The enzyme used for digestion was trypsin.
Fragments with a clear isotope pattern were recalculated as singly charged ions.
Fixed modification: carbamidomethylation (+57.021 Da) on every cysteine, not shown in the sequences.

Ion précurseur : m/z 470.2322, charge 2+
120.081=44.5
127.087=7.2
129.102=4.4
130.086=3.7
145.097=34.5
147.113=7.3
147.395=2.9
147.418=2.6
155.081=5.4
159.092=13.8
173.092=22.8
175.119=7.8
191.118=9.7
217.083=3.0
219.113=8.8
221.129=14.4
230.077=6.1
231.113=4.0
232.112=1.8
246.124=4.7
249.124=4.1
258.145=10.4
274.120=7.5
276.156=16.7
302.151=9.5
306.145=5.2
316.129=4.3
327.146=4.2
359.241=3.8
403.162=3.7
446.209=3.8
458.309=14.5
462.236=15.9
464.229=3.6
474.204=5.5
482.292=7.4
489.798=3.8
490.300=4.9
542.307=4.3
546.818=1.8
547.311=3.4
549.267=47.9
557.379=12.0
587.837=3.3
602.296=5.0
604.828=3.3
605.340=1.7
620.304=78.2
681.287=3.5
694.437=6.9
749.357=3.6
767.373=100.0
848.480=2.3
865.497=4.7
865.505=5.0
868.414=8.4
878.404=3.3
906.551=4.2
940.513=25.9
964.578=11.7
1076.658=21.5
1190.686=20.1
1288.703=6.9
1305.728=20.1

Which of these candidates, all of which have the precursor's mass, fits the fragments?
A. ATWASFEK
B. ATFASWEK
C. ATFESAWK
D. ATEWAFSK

Final answer: B, ATFASWEK. Match counts for b and y ions: 5 for A, 8 for B, 5 for C and 4 for D.

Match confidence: 99%
Fragment annotation:
- 120.08: imm. F
- 129.10: y1-H2O
- 130.09: y1-NH3
- 145.10: a2
- 147.11: y1
- 155.08: b2-H2O
- 159.09: imm. W
- 173.09: b2
- 191.12: internal-FA-CO
- 219.11: internal-FA
- 221.13: internal-TF-CO
- 231.11: internal-TF-H2O
- 246.12: internal-SW-CO
- 249.12: internal-TF
- 258.15: y2-H2O
- 274.12: internal-SW
- 276.16: y2
- 302.15: b3-H2O
- 306.15: internal-FAS
- 316.13: internal-WE
- 403.16: internal-SWE
- 462.24: y3
- 549.27: y4
- 602.30: y5-H2O
- 620.30: y5
- 749.36: y6-H2O
- 767.37: y6
- 868.41: y7